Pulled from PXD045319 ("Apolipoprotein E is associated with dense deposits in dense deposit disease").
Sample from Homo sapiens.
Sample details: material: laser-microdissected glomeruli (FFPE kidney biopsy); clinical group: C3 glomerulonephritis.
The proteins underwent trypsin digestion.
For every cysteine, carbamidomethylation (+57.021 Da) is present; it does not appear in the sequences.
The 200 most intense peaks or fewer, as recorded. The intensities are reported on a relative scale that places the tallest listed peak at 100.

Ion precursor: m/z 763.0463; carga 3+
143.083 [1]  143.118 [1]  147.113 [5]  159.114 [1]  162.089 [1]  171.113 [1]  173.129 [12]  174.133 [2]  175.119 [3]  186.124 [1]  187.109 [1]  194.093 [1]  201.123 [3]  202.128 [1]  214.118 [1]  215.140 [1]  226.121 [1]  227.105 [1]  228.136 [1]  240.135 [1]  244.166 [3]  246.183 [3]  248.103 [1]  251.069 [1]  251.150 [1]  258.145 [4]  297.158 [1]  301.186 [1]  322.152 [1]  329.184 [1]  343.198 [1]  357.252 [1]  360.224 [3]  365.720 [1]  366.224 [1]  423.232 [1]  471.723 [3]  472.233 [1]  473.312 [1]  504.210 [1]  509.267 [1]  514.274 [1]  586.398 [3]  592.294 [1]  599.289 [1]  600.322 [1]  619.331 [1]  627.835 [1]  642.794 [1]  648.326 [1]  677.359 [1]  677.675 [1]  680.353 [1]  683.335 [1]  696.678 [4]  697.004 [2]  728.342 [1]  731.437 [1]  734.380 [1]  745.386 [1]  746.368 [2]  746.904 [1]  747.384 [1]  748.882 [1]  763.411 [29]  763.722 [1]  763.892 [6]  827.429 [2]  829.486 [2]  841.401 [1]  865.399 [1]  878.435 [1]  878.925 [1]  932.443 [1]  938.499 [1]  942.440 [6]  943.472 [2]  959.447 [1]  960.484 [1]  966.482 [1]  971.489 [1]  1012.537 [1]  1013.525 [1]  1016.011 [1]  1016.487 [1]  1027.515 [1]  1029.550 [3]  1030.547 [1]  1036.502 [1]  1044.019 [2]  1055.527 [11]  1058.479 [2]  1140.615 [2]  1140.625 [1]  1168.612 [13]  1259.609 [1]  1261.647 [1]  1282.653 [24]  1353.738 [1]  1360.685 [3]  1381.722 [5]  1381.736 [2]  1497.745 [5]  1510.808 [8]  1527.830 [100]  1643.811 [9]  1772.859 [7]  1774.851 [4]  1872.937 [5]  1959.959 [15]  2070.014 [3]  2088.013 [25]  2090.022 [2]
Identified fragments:
173.13,a2
174.13,a2 iso1
175.12,y1
201.12,b2
202.13,b2 iso1
240.14,b3-H2O
258.15,b3
301.19,a4
329.18,b4
365.72,y6++
423.23,y7++
600.32,y11++
680.35,y12++
748.88,y13++
878.44,y15-NH3++
1012.54,y9-NH3
1029.55,y9
1030.55,y9 iso1
1044.02,y19++
1643.81,y14
1772.86,y15
2070.01,y19-NH3
Candidate: SIGASVEFHCAVPSDRGTQLR (0.90)
Molecular formula: C96H155N31O32S
Calculated monoisotopic mass: 2286.1175 Da
Precursor error: -0.2 ppm
Backbone bonds with an ion: 12 of 20
Source protein: Basement membrane-specific heparan sulfate proteoglycan core protein (HSPG2, P98160)
Location: 3412-3432
Measured neutral mass: 2286.117 Da